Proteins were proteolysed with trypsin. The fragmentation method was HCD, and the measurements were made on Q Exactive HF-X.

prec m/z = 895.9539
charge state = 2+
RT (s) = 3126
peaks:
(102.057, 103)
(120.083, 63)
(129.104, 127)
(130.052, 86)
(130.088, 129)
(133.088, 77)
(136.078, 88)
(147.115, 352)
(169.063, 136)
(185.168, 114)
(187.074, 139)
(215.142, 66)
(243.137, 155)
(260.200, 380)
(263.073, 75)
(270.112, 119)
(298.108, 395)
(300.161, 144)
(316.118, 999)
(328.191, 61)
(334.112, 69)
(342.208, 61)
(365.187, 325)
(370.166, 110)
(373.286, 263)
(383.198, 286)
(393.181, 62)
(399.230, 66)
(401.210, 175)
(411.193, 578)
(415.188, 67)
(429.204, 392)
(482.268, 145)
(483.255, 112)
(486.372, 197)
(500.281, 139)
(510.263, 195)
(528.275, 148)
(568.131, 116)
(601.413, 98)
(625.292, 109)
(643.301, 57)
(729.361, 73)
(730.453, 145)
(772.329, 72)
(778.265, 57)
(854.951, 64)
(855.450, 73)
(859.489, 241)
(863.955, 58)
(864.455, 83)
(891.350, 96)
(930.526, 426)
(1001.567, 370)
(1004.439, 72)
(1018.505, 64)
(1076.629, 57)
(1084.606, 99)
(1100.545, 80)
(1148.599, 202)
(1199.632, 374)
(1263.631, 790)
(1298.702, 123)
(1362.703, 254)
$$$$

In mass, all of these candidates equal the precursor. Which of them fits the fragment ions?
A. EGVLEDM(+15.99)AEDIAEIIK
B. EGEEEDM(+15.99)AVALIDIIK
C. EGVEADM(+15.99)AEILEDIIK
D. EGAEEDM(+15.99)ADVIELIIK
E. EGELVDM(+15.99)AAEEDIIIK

Option E, EGELVDM(+15.99)AAEEDIIIK.

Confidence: high, 99%
Identified fragments: 102.057 (a(1)), 129.104 (y(1)-18), 130.088 (y(1)-17), 147.115 (y(1)), 169.063 (b(2)-18), 187.074 (b(2)), 215.142 (internal EL-28), 243.137 (internal EL), 260.200 (y(2)), 263.073 (internal DM(+15.99)), 298.108 (b(3)-18), 300.161 (internal GEL), 316.118 (b(3)), 328.191 (internal LVD), 334.112 (internal DM(+15.99)A), 342.208 (internal ELV), 373.286 (y(3)), 399.230 (internal GELV), 401.210 (a(4)), 411.193 (b(4)-18), 429.204 (b(4)), 486.372 (y(4)), 500.281 (a(5)), 510.263 (b(5)-18), 528.275 (b(5)), 625.292 (b(6)-18), 643.301 (b(6)), 772.329 (b(7)-18), 859.489 (y(7)), 863.955 (p-64(2+)), 864.455 (p-64(2+) M+1), 930.526 (y(8)), 1001.567 (y(9)), 1084.606 (y(10)-64), 1148.599 (y(10)), 1199.632 (y(11)-64), 1263.631 (y(11)), 1298.702 (y(12)-64), 1362.703 (y(12))